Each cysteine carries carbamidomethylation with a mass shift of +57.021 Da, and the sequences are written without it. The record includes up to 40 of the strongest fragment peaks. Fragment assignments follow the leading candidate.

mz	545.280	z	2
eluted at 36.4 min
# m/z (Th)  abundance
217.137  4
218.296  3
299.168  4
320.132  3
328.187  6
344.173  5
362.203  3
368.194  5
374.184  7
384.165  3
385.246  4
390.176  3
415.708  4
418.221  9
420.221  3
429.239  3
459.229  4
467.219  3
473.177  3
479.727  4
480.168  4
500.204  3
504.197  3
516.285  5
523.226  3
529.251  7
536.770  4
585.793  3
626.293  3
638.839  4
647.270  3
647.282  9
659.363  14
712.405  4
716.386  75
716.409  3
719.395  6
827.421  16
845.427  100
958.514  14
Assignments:
mz,ion
217.137,a2
344.173,y2-NH3
418.221,y3
529.251,y4-NH3
536.770,prec-NH3++
659.363,y5
716.386,y6
827.421,y7-H2O
845.427,y7
958.514,y8
Top candidate: MLEGLQGWR (confidence 99%)
PTMs: none
Cleavages seen: 5 of 8
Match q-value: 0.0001
Protein: Bifunctional enzyme IspD/IspF (ispDF, B8GW85)
Location: 63-71
Protein's organism: Caulobacter vibrioides
Observed mass: 1088.545 Da

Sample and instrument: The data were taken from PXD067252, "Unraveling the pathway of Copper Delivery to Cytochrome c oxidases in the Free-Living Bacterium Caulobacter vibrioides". Species of origin: Caulobacter vibrioides NA1000. Sample conditions: strain: NA1000; material: whole cells. The protease used was trypsin. The peptides were measured on timsTOF Pro.